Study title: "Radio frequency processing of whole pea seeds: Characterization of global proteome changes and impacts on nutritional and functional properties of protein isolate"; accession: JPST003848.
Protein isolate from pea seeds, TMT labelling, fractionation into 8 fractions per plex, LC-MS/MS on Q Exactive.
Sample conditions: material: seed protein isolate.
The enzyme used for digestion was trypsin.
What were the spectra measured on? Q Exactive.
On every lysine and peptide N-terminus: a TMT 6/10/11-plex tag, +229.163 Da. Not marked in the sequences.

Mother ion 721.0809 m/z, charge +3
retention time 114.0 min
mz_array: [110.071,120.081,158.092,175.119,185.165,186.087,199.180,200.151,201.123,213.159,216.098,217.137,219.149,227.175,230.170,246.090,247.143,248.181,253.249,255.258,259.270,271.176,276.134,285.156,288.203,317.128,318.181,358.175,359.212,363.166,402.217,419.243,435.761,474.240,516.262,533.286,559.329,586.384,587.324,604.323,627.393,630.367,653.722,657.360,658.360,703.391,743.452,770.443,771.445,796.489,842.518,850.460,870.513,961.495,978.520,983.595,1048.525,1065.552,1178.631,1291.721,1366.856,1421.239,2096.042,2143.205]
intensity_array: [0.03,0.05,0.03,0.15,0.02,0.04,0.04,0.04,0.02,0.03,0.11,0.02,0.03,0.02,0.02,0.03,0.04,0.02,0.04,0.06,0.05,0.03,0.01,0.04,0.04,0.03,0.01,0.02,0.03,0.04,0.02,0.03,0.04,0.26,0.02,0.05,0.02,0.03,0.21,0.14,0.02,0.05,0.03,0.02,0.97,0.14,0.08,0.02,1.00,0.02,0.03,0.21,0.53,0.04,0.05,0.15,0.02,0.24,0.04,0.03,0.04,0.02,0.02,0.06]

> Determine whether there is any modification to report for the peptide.
Negative.

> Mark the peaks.
771.45,b5
658.36,b4
870.51,b6
474.24,b2
1065.55,y9
850.46,y7
587.32,b3
175.12,y1
983.60,b7
703.39,y6
604.32,y5
216.10,internal-SQ
743.45,a5
630.37,a4
978.52,y8
533.29,y4
120.08,immonium F
961.50,y8-NH3
363.17,internal-SQF
285.16,internal-VAN
288.20,y2
247.14,internal-FV
186.09,internal-AN
199.18,internal-LI-CO
1178.63,y10
271.18,y2-NH3
1291.72,y11
158.09,y1-NH3
317.13,internal-ANM
359.21,b1
842.52,a6
213.16,internal-IV
419.24,y3
246.09,internal-NM
219.15,internal-FV-CO
230.17,intact tag
402.22,y3-NH3
1048.53,y9-NH3
185.17,internal-IV-CO
227.18,internal-LI
559.33,a3
516.26,y4-NH3
201.12,internal-IS
318.18,internal-FVA
276.13,internal-QF

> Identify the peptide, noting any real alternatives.
EDIAIVLISQFVANMIR
Certainty: very strong, 99%

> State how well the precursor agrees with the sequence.
The error is +1.3 ppm relative to the theoretical m/z of 721.0799.

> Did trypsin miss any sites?
No.